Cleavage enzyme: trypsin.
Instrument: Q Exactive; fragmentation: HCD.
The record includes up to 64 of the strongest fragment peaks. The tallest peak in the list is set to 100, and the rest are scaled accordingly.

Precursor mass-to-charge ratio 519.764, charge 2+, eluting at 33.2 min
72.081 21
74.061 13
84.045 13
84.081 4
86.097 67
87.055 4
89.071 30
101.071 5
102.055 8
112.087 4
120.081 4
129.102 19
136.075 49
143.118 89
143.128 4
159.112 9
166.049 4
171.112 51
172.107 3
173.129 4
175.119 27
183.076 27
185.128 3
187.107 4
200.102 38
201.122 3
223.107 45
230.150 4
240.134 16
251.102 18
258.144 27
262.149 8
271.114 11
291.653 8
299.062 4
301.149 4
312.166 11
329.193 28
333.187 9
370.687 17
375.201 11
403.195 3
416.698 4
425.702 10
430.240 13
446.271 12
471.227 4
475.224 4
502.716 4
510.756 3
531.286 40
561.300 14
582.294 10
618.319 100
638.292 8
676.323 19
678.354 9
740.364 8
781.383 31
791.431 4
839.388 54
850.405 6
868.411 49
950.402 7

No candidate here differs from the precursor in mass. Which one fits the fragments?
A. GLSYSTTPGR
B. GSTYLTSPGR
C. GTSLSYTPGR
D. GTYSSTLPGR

A
The matched b and y ions number 9 for A, 2 for B, 3 for C and 2 for D.

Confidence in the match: 99%
Peak assignments:
T immonium 74.061
L/I immonium 86.097
R-NH3 immonium 112.087
Y immonium 136.075
a_2 143.118
b_2 171.112
internal LS-CO 173.129
y_1 175.119
internal LS 201.122
internal SY-CO 223.107
a_3 230.150
b_3-H2O 240.134
internal SY 251.102
b_3 258.144
y_6-NH3++ 301.149
y_3-NH3 312.166
y_3 329.193
b_4-H2O 403.195
y_8-H2O++ 425.702
y_4 430.240
precursor-H2O++ 510.756
y_5 531.286
y_6 618.319
y_7 781.383
y_8-H2O 850.405
y_8 868.411